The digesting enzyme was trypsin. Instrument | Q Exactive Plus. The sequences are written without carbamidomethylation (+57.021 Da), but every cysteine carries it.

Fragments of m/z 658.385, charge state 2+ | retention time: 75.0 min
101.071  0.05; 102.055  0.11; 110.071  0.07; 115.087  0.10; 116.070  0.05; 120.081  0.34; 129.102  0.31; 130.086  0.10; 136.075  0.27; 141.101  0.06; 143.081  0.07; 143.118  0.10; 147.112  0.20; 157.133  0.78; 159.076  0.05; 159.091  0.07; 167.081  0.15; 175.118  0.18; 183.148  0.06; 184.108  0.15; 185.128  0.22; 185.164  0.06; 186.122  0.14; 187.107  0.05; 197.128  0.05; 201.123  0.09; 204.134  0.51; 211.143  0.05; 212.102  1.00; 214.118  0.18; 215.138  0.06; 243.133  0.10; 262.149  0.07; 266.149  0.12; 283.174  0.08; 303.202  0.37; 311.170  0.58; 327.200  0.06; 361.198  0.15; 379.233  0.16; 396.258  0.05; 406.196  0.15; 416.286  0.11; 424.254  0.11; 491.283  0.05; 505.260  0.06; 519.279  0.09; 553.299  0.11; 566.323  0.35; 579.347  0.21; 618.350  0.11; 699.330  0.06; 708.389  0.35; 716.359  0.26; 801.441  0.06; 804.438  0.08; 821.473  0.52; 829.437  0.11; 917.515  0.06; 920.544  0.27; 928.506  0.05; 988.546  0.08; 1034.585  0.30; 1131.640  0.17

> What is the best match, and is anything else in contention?
ALPNVLEYIVGK
Assignment confidence: high

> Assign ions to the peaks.
Imm-E (102.055), y1-18 (129.102), y1-17 (130.086), Imm-Y (136.075), y1 (147.112), a2 (157.133), LP-28 internal (183.148), PN-28 internal (184.108), b2 (185.128), y2-18 (186.122), y2-17 (187.107), y2 (204.134), LP internal (211.143), PN internal (212.102), NV internal (214.118), LE-28 internal (215.138), LE internal (243.133), y3 (303.202), PNV internal (311.170), NVL internal (327.200), LEY internal (406.196), y4 (416.286), LPNV internal (424.254), VLEY internal (505.260), LEYI internal (519.279), PNVLE internal (553.299), y10^2 (566.323), y5 (579.347), y6 (708.389), PNVLEY internal (716.359), y7 (821.473), y8 (920.544), y9 (1034.585), y10 (1131.640)